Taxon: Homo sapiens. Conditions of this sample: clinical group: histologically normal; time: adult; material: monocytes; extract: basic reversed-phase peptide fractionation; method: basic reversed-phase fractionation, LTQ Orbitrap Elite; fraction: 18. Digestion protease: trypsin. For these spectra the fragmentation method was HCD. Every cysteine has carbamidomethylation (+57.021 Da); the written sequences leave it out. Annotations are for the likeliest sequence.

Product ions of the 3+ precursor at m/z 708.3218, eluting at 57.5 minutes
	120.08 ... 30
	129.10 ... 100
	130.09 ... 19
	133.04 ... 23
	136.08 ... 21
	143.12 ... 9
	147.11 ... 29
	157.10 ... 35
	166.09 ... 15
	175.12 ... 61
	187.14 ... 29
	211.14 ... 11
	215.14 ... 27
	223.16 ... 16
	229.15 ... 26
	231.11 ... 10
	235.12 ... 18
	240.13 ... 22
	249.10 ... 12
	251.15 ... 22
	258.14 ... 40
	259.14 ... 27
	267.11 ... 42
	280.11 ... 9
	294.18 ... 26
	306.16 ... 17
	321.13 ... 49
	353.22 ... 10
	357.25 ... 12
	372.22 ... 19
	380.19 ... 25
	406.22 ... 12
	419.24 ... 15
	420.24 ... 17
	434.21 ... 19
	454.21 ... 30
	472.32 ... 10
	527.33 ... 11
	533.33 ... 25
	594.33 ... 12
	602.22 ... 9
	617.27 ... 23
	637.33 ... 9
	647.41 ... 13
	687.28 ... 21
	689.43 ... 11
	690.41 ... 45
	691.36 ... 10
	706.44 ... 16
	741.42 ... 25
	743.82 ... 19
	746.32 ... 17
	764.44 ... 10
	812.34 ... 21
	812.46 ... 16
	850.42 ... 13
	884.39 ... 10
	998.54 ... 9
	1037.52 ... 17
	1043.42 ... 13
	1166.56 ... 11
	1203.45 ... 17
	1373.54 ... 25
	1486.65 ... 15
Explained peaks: 147.11 is y_1 +K; 294.18 is y_2 +F; 454.21 is y_3 +C; 617.27 is y_4 +Y; 746.32 is y_5 +E; 1043.42 is y_7 +CH; 1203.45 is y_8 +C; 602.22 is y_8++; 1373.54 is y_10 +GI; 687.28 is y_10++; 743.82 is y_11++ +L; 812.34 is y_12++ +H; 157.10 is b_1 +[+43.0058]-I; 258.14 is b_2 +T; 637.33 is b_5 +LEH; 130.09 is y_1-NH3; 240.13 is b_2-H2O; 353.22 is b_3-H2O; 129.10 is a_1; 187.14 is int(TL-CO); 215.14 is int(TL); 223.16 is int(HL-CO); 249.10 is int(EH-H2O); 251.15 is int(HL); 267.11 is int(EH); 380.19 is int(LEH); 120.08 is imm. F; 133.04 is imm. C(cam); 136.08 is imm. Y
Leading candidate: [+43.0058]-ITLEHLGICCHEYCFK
Reliability: 99%
Monoisotopic mass: 2121.9434 Da; Protein: Zinc finger protein 185 (ZNF185, O15231); Residues: 642-657; Species: Homo sapiens